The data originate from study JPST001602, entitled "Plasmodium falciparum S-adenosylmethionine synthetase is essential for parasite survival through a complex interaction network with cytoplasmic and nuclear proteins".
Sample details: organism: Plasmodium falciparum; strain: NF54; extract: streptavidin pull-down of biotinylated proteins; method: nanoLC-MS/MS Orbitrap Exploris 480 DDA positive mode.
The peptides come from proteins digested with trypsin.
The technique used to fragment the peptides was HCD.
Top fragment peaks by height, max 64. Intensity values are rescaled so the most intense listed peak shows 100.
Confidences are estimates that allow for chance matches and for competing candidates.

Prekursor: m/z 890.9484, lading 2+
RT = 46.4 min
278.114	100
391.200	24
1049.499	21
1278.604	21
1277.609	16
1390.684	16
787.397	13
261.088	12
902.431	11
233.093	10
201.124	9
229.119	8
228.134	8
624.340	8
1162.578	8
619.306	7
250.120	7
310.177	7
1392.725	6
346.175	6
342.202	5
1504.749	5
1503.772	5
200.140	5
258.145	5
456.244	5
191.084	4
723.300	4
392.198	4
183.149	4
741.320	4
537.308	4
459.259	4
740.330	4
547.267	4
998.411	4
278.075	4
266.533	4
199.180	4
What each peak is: 310.177: y2 +YK, 537.308: y4 +NL, 624.340: y5 +S, 787.397: y6 +Y, 902.431: y7 +D, 1049.499: y8 +F, 1162.578: y9 +I, 1277.609: y10 +D, 1390.684: y11 +L, 1503.772: y12 +I, 278.114: b2 +YN, 391.200: b3 +I, 619.306: b5 +LD, 261.088: b2-NH3, 250.120: a2, 200.140: NI-CO internal, 201.124: LD-CO internal, 228.134: NI internal, 229.119: LD internal, 342.202: ILD internal, 456.244: NILD internal, 1278.604: y10 M+1
Candidate sequences:
* YNILDIFDYSNLYK (prob. 0.99)
Modifications: none | Precursor error: +5.8 ppm | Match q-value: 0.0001 | Observed mass: 1779.882 Da | Order not shown by the fragments: Y1-N2, N11-L12, Y13-K14